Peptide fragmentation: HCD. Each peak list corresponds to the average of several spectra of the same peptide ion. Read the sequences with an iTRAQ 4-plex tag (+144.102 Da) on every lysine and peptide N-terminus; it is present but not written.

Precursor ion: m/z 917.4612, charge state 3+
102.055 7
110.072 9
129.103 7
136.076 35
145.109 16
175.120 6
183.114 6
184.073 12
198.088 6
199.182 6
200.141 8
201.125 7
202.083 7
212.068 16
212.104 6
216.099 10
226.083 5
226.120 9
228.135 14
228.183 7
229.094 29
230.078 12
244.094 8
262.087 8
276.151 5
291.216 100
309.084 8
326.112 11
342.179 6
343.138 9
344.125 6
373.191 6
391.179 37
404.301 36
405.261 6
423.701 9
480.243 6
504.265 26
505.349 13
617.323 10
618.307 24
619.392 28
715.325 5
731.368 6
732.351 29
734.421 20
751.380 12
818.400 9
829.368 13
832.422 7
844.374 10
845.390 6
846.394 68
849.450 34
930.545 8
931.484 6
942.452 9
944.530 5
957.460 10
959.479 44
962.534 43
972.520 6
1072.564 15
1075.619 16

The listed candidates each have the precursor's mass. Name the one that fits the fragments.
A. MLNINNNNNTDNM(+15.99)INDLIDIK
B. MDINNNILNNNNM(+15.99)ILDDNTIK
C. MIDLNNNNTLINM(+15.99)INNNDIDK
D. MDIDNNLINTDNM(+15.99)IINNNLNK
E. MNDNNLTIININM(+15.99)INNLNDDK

MDINNNILNNNNM(+15.99)ILDDNTIK, option B.

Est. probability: 99%
Assigned peaks:
m/z 145.109: cleaved tag
m/z 198.088: int(NT-H2O)
m/z 200.141: int(IN-CO)
m/z 202.083: int(DN-CO)
m/z 216.099: int(NT)
m/z 228.135: int(IN)
m/z 229.094: int(NN)
m/z 230.078: int(DN)
m/z 262.087: int(NM(+15.99))
m/z 276.151: b1+
m/z 291.216: y1+
m/z 342.179: int(INN)
m/z 343.138: int(NNN)
m/z 391.179: b2+
m/z 404.301: y2+
m/z 504.265: b3+
m/z 505.349: y3+
m/z 618.307: b4+
m/z 619.392: y4+
m/z 715.325: b5-NH3+
m/z 732.351: b5+
m/z 734.421: y5+
m/z 818.400: a6+
m/z 829.368: b6-NH3+
m/z 832.422: y6-NH3+
m/z 846.394: b6+
m/z 849.450: y6+
m/z 931.484: a7+
m/z 942.452: b7-NH3+
m/z 944.530: y7-H2O+
m/z 959.479: b7+
m/z 962.534: y7+
m/z 1072.564: b8+
m/z 1075.619: y8+